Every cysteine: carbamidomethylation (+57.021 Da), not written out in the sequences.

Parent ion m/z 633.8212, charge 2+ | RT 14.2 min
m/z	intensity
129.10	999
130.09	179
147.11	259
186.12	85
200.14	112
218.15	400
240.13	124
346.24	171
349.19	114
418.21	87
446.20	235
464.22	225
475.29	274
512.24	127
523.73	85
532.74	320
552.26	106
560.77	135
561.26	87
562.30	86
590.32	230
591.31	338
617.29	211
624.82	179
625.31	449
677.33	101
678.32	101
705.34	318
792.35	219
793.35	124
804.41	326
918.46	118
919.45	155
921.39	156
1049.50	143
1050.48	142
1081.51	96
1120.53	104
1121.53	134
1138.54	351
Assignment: KGYNVN(deam)DEKAK
Confidence: 0.99
Other possibilities: -
Modifications: deamidation on N6
Elemental formula: C54H87N15O20
Calculated monoisotopic mass: 1265.6252 Da
Precursor error: +2.1 ppm
Explained intensity: 75%
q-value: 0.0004
Protein match: Brain acid soluble protein 1 (BASP1, P80723)
Protein positions: 10-20
Taxon: Homo sapiens
Assigned peaks:
mz,ion
147.11,y1
218.15,y2
346.24,y3
475.29,y4
590.32,y5
705.34,y6
804.41,y7
918.46,y8
1081.51,y9
1138.54,y10
186.12,b2
349.19,b3
562.30,b5
677.33,b6
792.35,b7
921.39,b8
1049.50,b9
1120.53,b10
560.77,b10++
129.10,y1-H2O
130.09,y1-NH3
200.14,y2-H2O
561.26,y10-NH3++
446.20,b4-NH3
552.26,b10-NH3++
624.82,prec-H2O++
625.31,prec-NH3++
1121.53,b10 13C

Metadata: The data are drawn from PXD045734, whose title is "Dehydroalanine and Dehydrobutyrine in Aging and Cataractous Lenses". In terms of species, the sample is from Homo sapiens. The sample: material: lens fiber cells; extract: urea-insoluble fraction. Peptides were produced with trypsin as the protease. Acquired on Q Exactive with HCD.